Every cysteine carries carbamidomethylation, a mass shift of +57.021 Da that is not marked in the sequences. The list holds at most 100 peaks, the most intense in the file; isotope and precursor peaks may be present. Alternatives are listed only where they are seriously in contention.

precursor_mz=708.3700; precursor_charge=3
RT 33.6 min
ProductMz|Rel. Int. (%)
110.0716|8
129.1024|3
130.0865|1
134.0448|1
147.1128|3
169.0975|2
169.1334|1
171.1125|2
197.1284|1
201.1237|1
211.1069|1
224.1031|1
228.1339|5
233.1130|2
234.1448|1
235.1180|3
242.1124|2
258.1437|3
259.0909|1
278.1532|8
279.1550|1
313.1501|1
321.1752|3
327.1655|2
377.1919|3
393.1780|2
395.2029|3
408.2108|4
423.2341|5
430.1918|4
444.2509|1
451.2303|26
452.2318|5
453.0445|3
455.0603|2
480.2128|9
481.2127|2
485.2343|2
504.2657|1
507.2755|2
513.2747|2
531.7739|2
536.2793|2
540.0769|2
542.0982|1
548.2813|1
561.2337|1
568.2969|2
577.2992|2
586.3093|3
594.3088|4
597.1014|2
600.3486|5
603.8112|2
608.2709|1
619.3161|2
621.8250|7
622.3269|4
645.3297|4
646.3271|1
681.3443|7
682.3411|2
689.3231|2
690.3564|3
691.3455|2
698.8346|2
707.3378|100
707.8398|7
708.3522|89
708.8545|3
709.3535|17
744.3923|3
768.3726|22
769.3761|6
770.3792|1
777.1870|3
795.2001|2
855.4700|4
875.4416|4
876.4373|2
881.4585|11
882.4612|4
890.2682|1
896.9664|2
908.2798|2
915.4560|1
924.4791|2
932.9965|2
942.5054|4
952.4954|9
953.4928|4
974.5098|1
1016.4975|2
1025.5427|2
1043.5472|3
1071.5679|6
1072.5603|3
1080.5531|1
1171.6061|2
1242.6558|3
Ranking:
#1 GTTALRPSASTQALSSSVSSSK [99%]
Molecular formula: C86H151N27O35 | Monoisotopic mass: 2122.0866 Da | Mass error: +0.7 ppm | From protein: DNA damage-binding protein 1 (DDB1, Q16531) | Protein positions: 748-769 | Precursor neutral mass: 2122.088 Da | Residues whose order the peaks leave open: G1-A4, P7-A9
Fragment ions:
y1-H2O	129.1024
y1-NH3	130.0865
y1	147.1128
int(LS)	201.1237
y2	234.1448
b3-H2O	242.1124
b4-H2O	313.1501
y3	321.1752
y4	408.2108
b5	444.2509
y5	507.2755
b11-H2O++	513.2747
y11-H2O++	531.7739
b12-H2O++	577.2992
b12++	586.3093
y6	594.3088
b6	600.3486
b13++	621.8250
b13++ isotope	622.3269
y7	681.3443
y8	768.3726
y8 isotope	769.3761
y8 2nd isotope	770.3792
b9	855.4700
y9	881.4585
y9 isotope	882.4612
y18++	896.9664
b10	942.5054
y10	952.4954
y10 isotope	953.4928
y20-NH3++	974.5098
b11-H2O	1025.5427
b11	1043.5472
y11	1080.5531
b12	1171.6061
b13	1242.6558

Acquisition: Material from Homo sapiens was analysed. The peptide ions were fragmented by HCD.